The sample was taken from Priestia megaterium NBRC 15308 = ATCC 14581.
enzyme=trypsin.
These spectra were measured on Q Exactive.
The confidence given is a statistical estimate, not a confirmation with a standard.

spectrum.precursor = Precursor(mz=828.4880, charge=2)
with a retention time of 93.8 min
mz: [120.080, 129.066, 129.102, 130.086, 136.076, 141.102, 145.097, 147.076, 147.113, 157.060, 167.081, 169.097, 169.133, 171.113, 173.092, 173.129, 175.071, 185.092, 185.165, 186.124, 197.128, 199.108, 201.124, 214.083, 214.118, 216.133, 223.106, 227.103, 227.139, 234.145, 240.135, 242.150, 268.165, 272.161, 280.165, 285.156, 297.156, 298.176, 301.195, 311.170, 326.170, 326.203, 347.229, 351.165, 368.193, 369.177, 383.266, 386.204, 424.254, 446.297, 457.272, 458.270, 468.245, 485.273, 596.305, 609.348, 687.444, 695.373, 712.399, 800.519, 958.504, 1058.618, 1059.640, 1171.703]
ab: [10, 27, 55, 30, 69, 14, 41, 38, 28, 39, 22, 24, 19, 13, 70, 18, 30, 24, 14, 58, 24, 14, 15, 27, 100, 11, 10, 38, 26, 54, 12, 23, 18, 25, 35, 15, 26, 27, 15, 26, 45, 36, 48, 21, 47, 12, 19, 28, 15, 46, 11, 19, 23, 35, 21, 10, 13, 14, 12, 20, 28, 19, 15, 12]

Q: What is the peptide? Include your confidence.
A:
- TAVNVIGNSLGAIVISK - secure

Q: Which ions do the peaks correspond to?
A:
ion	m/z
b2	173.092
y1-H2O	129.102
y2	234.145
y3	347.229
b4-H2O	368.193
y4	446.297
a2	145.097
b5	485.273
y1-NH3	130.086
b4	386.204
y1	147.113
b3	272.161
internal LGA	242.150
b5-NH3	468.245
y8	800.519
y11	1058.618
internal AVN	285.156
y7	687.444
b4-NH3	369.177
y12	1171.703
y2-H2O	216.133

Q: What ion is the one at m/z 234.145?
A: m/z 234.145 is labelled y2, which refers to the last 2 residues (SK), charge 1+.